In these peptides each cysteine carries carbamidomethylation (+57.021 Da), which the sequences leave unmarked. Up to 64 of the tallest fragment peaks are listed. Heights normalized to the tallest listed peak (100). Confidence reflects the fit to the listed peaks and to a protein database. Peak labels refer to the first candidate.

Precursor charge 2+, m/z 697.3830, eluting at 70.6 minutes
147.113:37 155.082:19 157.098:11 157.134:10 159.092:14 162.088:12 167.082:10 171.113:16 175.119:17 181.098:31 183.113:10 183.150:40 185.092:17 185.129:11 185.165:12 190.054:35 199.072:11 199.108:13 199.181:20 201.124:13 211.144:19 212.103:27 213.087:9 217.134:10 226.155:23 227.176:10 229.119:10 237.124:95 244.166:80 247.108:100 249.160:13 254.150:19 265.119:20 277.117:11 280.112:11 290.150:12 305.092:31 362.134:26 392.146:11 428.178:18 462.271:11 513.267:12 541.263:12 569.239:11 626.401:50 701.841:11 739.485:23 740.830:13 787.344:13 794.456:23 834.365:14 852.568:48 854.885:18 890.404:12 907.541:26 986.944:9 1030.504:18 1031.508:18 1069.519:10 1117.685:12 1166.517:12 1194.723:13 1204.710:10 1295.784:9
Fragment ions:
y1+ +K 147.113
y6+ 794.456
y7+ +L 907.541
y9+ +PI 1117.685
y10+ +S 1204.710
b1+ +[Acetyl]-M[Oxidation] 190.054
b2-CH4SO+ 213.087
Imm-W 159.092
Leading candidate: [Acetyl]-M[Oxidation]SPILGYWKIK
Conf.: 0.90
Mods: acetylation on the N-terminus and oxidation on M1; Molecular formula: C67H104N14O16S; Calculated monoisotopic mass: 1392.7475 Da; Precursor error: +2.8 ppm; Matched intensity: 13%; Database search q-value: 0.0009; Source protein: Glutathione S-transferase class-mu 26 kDa isozyme (P08515); Location: 1-11; Protein's organism: Schistosoma japonicum

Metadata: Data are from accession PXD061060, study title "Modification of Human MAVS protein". Sample organism: Homo sapiens. Sample details: strain: HEK293; material: immunoprecipitated MAVS protein gel band; genotype: MAVS overexpression (plasmid transfection); time: 24 h after transfection; extract: MAVS immunoprecipitation, in-gel trypsin digest. Peptides were produced with trypsin as the protease. Run on Orbitrap Exploris 480, fragmented with HCD.